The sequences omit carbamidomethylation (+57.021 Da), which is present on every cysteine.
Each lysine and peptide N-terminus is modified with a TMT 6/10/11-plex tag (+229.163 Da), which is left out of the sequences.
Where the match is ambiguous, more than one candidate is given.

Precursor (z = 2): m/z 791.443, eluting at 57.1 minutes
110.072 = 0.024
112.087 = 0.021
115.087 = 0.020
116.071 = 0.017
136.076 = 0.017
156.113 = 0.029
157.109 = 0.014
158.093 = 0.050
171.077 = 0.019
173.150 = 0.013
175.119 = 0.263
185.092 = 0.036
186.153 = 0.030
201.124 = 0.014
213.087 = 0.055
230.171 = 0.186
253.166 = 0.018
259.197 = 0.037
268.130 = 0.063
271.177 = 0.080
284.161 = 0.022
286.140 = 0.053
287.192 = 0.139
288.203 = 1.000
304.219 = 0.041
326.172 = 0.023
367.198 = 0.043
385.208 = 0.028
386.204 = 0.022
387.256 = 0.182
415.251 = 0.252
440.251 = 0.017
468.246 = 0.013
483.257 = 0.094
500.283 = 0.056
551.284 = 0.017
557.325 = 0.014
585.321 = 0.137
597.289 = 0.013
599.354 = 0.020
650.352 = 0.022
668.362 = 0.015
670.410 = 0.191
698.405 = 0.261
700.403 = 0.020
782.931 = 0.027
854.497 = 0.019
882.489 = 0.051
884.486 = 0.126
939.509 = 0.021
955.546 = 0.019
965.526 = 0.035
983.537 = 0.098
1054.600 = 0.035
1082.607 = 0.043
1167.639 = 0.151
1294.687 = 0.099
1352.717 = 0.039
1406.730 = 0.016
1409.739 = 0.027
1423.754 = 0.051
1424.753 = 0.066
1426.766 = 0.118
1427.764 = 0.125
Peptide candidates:
1) GQP(+15.99)GLP(+15.99)ATVPDIR [0.75]
Identified fragments: 112.087: immonium R-NH3, 157.109: y1-H2O, 158.093: y1-NH3, 171.077: int(P(+15.99)G), 175.119: y1, 185.092: int(P(+15.99)A), 201.124: int(TV), 213.087: int(PD), 230.171: whole tag, 259.197: a1, 268.130: int(P(+15.99)AT-H2O), 271.177: y2-NH3, 284.161: int(P(+15.99)GL), 286.140: int(P(+15.99)AT), 287.192: b1, 288.203: y2, 326.172: int(PDI), 385.208: int(P(+15.99)ATV), 386.204: y3-NH3, 387.256: a2, 415.251: b2, 468.246: int(P(+15.99)GLP(+15.99)A), 483.257: y4-NH3, 500.283: y4, 557.325: a4, 585.321: b4, 597.289: int(P(+15.99)ATVPD), 599.354: y5, 670.410: a5, 698.405: b5, 700.403: y6, 782.931: parent-NH3(2+), 854.497: a7, 882.489: b7, 884.486: y8, 955.546: a8, 965.526: b8-H2O, 983.537: b8, 1054.600: y10, 1082.607: b9, 1167.639: y11, 1294.687: b11

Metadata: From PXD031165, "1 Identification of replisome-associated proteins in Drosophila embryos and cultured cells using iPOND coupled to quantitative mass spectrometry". Sample from Drosophila melanogaster. Sample details: extract: iPOND streptavidin pull-down of EdU-labelled nascent chromatin; multiplexed conditions: EdU pulse and thymidine chase replicates. Peptides were produced with trypsin as the protease. Fragmented by HCD.